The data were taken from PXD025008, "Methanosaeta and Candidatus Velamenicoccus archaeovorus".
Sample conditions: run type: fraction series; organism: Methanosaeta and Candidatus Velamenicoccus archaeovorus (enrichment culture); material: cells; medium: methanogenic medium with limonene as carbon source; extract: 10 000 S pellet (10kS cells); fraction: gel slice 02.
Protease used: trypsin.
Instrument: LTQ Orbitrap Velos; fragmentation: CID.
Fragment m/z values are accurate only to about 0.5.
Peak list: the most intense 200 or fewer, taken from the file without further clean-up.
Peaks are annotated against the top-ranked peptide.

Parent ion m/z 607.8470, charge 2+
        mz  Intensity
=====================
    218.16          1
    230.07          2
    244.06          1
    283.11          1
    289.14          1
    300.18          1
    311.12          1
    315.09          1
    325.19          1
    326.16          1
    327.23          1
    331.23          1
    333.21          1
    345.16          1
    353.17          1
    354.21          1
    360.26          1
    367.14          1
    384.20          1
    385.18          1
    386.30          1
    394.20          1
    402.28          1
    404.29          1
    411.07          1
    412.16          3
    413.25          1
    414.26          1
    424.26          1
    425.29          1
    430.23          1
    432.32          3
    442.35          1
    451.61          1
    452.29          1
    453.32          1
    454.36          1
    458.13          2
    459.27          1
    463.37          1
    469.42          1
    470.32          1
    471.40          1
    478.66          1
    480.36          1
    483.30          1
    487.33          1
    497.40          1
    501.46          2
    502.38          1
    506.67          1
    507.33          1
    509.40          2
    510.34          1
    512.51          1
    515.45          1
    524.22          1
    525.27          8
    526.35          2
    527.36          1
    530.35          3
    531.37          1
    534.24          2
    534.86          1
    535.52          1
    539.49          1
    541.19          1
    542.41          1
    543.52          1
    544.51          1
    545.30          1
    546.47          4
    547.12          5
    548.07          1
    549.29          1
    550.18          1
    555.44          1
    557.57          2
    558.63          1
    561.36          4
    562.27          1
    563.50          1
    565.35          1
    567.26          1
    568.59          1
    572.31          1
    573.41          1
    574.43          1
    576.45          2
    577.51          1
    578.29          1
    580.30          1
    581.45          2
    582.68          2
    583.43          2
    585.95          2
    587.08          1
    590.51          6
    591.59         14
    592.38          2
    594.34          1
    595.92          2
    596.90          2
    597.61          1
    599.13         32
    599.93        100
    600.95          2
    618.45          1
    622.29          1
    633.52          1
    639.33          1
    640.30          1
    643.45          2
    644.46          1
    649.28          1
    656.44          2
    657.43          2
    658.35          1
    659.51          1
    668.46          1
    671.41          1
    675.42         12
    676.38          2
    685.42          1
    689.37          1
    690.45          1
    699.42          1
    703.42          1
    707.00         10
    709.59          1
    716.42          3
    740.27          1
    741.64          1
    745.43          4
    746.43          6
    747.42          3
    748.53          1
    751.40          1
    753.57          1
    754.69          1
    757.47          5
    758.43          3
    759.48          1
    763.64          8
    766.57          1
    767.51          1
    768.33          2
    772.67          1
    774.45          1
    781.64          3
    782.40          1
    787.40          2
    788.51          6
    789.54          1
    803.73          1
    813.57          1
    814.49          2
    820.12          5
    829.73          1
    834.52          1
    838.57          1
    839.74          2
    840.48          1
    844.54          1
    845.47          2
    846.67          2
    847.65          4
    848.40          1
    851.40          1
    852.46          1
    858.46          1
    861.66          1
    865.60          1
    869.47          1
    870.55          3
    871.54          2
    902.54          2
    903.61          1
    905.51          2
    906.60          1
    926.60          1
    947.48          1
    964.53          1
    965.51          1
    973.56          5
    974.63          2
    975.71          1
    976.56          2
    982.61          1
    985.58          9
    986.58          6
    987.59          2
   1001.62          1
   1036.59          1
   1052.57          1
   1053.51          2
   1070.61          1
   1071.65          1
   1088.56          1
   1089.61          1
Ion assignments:
- 530.35: y4
- 531.37: y4 iso1
- 599.13: prec-H2O++
- 643.45: y5
- 644.46: y5 iso1
- 757.47: y6
- 758.43: y6 iso1
- 870.55: y7
- 871.54: y7 iso1
- 985.58: y8
- 986.58: y8 iso1
Peptide matches:
  TKDINLQINR [high, 90%]
Molecular formula: C51H91N17O17
Precursor mass error: +1.3 ppm
Share of listed intensity explained: 15%
Cleavages seen: 5 of 9
Neutral mass: 1213.679 Da
Stretches of unproven order: T1-K2, Q7-R10